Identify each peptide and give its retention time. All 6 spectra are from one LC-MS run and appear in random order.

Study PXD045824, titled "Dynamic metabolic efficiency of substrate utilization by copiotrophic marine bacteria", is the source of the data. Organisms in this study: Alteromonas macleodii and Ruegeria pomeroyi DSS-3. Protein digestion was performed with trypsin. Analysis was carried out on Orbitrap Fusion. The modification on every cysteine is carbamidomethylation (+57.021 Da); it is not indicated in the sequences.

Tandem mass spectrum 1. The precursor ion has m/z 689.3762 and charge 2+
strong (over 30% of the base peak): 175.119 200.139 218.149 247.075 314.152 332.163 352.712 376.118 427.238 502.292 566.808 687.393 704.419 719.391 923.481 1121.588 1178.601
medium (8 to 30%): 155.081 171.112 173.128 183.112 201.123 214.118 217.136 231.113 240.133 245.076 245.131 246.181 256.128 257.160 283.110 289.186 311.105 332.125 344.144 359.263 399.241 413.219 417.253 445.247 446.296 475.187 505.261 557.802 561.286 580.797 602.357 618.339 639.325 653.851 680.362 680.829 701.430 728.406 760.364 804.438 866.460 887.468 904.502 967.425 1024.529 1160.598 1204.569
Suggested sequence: AKGPTGFTLSEAAK
Certainty: 90%
Interpreted peaks: 1178.601 = y12, 200.139 = b2, 923.481 = y9, 218.149 = y2, 1121.588 = y11, 719.391 = y7, 289.186 = y3, 1024.529 = y10, 201.123 = y2-NH3, 653.851 = y13^2, 505.261 = y5, 866.460 = y8, 1160.598 = b12, 240.133 = b3-NH3, 618.339 = y6, 183.112 = b2-NH3, 680.362 = precursor-H2O^2, 257.160 = b3, 256.128 = int. GPT, 580.797 = b12^2
Eluted at 61.9 min

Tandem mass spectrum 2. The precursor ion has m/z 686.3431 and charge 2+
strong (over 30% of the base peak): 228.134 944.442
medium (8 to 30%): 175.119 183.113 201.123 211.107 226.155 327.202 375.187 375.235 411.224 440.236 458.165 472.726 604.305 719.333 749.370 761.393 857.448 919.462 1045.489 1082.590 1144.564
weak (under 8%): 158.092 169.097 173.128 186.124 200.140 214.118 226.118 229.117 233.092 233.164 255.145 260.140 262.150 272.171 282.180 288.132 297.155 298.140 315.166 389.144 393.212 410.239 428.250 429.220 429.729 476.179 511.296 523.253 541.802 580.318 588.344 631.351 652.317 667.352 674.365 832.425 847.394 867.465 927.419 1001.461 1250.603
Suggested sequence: LNVTPQDNDLSR
Certainty: 99%
Interpreted peaks: 944.442 = y8, 228.134 = b2, 472.726 = y8^2, 1045.489 = y9, 201.123 = int. VT, 327.202 = b3, 604.305 = y5, 175.119 = y1, 1144.564 = y10, 375.235 = y3, 211.107 = b2-NH3, 183.113 = int. VT-H2O, 719.333 = y6, 411.224 = b4-NH3, 297.155 = int. NVT-H2O, 428.250 = b4, 523.253 = y9^2, 229.117 = int. DL, 262.150 = y2, 214.118 = int. NV, 186.124 = int. NV-CO, 847.394 = y7, 200.140 = a2, 315.166 = int. NVT, 226.118 = int. PQ, 927.419 = y8-NH3, 410.239 = b4-H2O, 173.128 = int. VT-CO, 158.092 = y1-NH3
Eluted at 59.7 min

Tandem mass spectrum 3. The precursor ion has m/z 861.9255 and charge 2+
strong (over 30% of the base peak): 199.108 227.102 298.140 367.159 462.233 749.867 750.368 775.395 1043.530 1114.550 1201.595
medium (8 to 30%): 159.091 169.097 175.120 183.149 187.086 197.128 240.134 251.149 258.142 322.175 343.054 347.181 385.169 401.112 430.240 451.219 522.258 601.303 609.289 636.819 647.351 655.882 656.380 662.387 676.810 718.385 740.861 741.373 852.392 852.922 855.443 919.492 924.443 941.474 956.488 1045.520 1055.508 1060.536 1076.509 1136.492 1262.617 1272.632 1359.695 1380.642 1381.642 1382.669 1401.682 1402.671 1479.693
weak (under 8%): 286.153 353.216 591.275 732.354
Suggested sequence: (-17.03)-QIPEASASTHAGKWEK
Certainty: 99%
Interpreted peaks: 227.102 = int. PE, 750.368 = y14^2 isotope, 749.867 = y14^2, 298.140 = int. PEA, 1201.595 = y11, 1043.530 = y9, 199.108 = int. PE-CO, 462.233 = y3, 1114.550 = y10, 1272.632 = y12, 718.385 = y6, 647.351 = y5, 451.219 = b4, 855.443 = y7, 636.819 = y12^2, 322.175 = b3, 385.169 = int. PEAS, 522.258 = b5, 852.922 = precursor-H2O^2, 197.128 = a2, 740.861 = y14-H2O^2, 956.488 = y8, 1076.509 = b11, 601.303 = y11^2, 258.142 = y2-H2O, 159.091 = Imm-W, 1401.682 = y13, 609.289 = b6, 591.275 = b6-H2O
Eluted at 63.2 min

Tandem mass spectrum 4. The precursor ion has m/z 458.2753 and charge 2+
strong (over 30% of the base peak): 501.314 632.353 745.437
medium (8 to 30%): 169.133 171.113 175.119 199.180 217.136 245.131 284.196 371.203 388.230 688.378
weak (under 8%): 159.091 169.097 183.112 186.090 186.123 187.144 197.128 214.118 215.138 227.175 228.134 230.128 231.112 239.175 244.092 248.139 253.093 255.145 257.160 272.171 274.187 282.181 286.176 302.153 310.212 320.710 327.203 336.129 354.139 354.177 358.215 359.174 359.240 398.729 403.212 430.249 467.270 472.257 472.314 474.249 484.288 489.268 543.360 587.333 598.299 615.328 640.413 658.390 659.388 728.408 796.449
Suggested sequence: GIIMLNVR
Certainty: 99%
Interpreted peaks: 632.353 = y5, 501.314 = y4, 745.437 = y6, 217.136 = int. IM-CO, 175.119 = y1, 171.113 = b2, 388.230 = y3, 284.196 = b3, 245.131 = int. IM, 371.203 = y3-NH3, 359.174 = int. MLN, 257.160 = y2-NH3, 228.134 = int. LN, 274.187 = y2, 186.123 = int. NV-CO, 484.288 = y4-NH3, 615.328 = y5-NH3, 214.118 = int. NV, 327.203 = int. LNV, 728.408 = y6-NH3, 472.257 = int. IMLN, 358.215 = int. IIM
Probably co-isolated: LITIAMPR (2+), giving 227.175 = b2, 272.171 = y2, 403.212 = y3, 474.249 = y4, 587.333 = y5, 688.378 = y6
Eluted at 87.1 min

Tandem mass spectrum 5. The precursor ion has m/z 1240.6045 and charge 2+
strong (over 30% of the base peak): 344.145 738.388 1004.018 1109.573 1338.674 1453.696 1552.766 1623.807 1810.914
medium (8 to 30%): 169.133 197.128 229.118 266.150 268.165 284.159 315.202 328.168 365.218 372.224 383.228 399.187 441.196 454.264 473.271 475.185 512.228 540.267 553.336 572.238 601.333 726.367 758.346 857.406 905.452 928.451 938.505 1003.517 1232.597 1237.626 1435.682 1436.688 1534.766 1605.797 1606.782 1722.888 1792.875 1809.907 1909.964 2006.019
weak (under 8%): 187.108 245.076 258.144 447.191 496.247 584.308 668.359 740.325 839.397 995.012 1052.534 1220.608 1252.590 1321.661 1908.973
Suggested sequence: VEDMPVSVAVDTQGNSIHQTGPAK
Certainty: 99%
Interpreted peaks: 344.145 = b3, 1623.807 = y16, 1453.696 = y14, 738.388 = y7, 1338.674 = y13, 1552.766 = y15, 1004.018 = y20^2 isotope, 1109.573 = y11, 1810.914 = y18 isotope, 473.271 = y5, 1809.907 = y18, 169.133 = int. PV-CO, 372.224 = y4, 266.150 = int. PVS-H2O, 284.159 = int. PVS, 1722.888 = y17, 1003.517 = y20^2, 197.128 = int. PV, 2006.019 = y20, 454.264 = int. PVSVA, 572.238 = b5, 938.505 = y9, 229.118 = b2, 601.333 = y6, 475.185 = b4, 383.228 = int. PVSV, 1606.782 = y16-NH3, 315.202 = y3, 553.336 = int. PVSVAV, 1909.964 = y19 isotope, 905.452 = y18^2, 1237.626 = y12, 328.168 = int. MPV, 928.451 = b9, 1792.875 = y18-NH3, 1436.688 = y14-H2O isotope, 857.406 = b8, 1605.797 = y16-H2O, 1435.682 = y14-H2O, 1534.766 = y15-H2O, 447.191 = a4, 839.397 = b8-H2O, 1908.973 = y19, 740.325 = b7-H2O, 258.144 = int. SVA, 995.012 = y20-NH3^2, 584.308 = y6-NH3, 1220.608 = y12-NH3, 187.108 = int. VS, 245.076 = int. ED
Eluted at 74.6 min

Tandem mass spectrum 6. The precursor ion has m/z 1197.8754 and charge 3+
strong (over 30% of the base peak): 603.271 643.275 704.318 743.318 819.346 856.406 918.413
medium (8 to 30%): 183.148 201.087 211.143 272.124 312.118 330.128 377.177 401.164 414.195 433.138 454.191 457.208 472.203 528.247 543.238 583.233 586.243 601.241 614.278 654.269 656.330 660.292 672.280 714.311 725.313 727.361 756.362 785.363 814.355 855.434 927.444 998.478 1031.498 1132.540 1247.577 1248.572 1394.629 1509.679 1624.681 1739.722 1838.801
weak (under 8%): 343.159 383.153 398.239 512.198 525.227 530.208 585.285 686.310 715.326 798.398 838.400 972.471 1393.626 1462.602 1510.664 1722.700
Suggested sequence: EEAEAAAALAAPIMDADIVDDDFDTLVDTPESRD
Certainty: 95%
Interpreted peaks: 603.271 = y5, 704.318 = y6, 819.346 = y7, 918.413 = y8, 743.318 = b8, 643.275 = int. PIMDAD, 856.406 = b9, 377.177 = y3, 927.444 = b10, 672.280 = b7, 1739.722 = y15, 201.087 = int. EA, 1031.498 = y9, 1838.801 = y16, 457.208 = int. PIMD, 1132.540 = y10, 272.124 = int. AEA, 998.478 = b11, 601.241 = b6, 528.247 = int. PIMDA, 330.128 = b3, 211.143 = int. PI, 312.118 = b3-H2O, 183.148 = int. PI-CO, 1248.572 = y11 isotope, 433.138 = int. MDAD, 1247.577 = y11, 583.233 = b6-H2O, 1624.681 = y14, 654.269 = b7-H2O, 401.164 = int. EAEA, 1394.629 = y12, 586.243 = y5-NH3, 725.313 = b8-H2O, 1509.679 = y13, 512.198 = b5-H2O, 343.159 = int. AEAA, 530.208 = b5, 715.326 = a8, 1722.700 = y15-NH3, 686.310 = y6-H2O, 838.400 = b9-H2O
Eluted at 141.2 min